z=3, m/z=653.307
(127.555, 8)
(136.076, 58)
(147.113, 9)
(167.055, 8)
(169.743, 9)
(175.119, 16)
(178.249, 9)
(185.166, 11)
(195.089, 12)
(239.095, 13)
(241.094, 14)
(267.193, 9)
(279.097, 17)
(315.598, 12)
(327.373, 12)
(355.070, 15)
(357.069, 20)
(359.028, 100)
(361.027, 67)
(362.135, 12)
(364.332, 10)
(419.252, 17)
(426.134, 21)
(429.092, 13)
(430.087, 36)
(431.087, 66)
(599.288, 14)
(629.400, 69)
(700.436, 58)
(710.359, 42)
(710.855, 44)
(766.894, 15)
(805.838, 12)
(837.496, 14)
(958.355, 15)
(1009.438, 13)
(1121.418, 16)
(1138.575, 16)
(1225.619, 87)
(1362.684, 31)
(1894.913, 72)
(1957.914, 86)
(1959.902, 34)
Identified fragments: 175.119 -> y1 | 629.400 -> y5 | 700.436 -> y6 | 837.496 -> y7 | 419.252 -> y7^2 | 1138.575 -> y10 | 1225.619 -> y11 | 1362.684 -> y12 | 710.359 -> y13^2 | 766.894 -> y14^2 | 279.097 -> b2 | 426.134 -> b3 | 1121.418 -> b10 | 362.135 -> b3-CH4SO | 1957.914 -> p | 136.076 -> imm(Y) | 710.855 -> y13^2 13C
Top hit: YDM(ox)LGHSGEDHALELVR
Probability correct: 99%
PTMs: oxidation on M3
Theoretical neutral mass: 1956.9000 Da
Matched intensity: 50%
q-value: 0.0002
Neutral mass: 1956.899 Da
Stretches of unproven order: Y1-D2, G8-D10, L13-V16

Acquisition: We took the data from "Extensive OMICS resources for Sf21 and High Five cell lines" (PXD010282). Species in the dataset: Spodoptera frugiperda and Trichoplusia ni. Conditions of this sample: strain: High Five; material: cells; extract: tryptic peptides, high pH reversed-phase prefractionated; method: MaxQuant Andromeda peak list, HCD FTMS. Digested with trypsin. Processing: isotope clusters collapsed and converted to charge 1; other peaks left as measured.